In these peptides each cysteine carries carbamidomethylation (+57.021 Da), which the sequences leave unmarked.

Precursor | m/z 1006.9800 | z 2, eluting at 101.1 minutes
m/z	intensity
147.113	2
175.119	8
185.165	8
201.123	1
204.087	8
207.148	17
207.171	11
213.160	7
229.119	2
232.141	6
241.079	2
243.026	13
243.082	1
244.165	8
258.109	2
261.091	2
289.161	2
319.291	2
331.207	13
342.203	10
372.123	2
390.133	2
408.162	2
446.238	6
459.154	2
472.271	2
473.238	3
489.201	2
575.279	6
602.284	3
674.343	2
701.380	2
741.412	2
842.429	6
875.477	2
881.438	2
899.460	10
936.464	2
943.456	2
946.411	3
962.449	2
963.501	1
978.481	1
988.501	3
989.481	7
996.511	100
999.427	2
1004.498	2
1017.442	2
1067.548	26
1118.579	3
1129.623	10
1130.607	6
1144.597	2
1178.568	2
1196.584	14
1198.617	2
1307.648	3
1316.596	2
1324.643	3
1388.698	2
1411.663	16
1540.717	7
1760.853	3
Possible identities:
1. LVEMESQEAPGPAVEDVGR [0.99]
PTMs: none
Elemental formula: C84H137N23O32S
Calculated mass: 2011.9521 Da
Precursor error: -3.3 ppm
Share of listed intensity explained: 70%
Source protein: Sperm-associated antigen 5 (SPAG5, Q96R06)
Location: 312-330
Taxon: Homo sapiens
Residues whose order the peaks leave open: L1-V2, P12-A13
Peak identities: 175.119 is y1 +R | 232.141 is y2 +G | 331.207 is y3 +V | 446.238 is y4 +D | 575.279 is y5 +E | 674.343 is y6 +V | 842.429 is y8 +PA | 899.460 is y9 +G | 996.511 is y10 +P | 1067.548 is y11 +A | 1196.584 is y12 +E | 1324.643 is y13 +Q | 1411.663 is y14 +S | 1540.717 is y15 +E | 213.160 is b2 +LV | 342.203 is b3 +E | 473.238 is b4 +M | 602.284 is b5 +E | 946.411 is b8 +SQE | 1017.442 is b9 +A | 881.438 is y9-H2O | 978.481 is y10-H2O | 1178.568 is y12-H2O | 1307.648 is y13-NH3 | 999.427 is b9-H2O | 185.165 is a2 | 201.123 is internal-VE-CO | 229.119 is internal-VE | 258.109 is internal-QE | 261.091 is internal-EM | 372.123 is internal-EME-H2O | 390.133 is internal-EME | 489.201 is internal-VEME

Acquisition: The specimen is from Homo sapiens. Experimental condition: strain: OVISE; material: cultured cells; genotype: ARID1A mutant with tet-inducible wild-type ARID1A; treatment: vehicle (DMSO); time: 96 h; medium: RPMI 1640 with 10% fetal calf serum. Fragment ions were generated by HCD.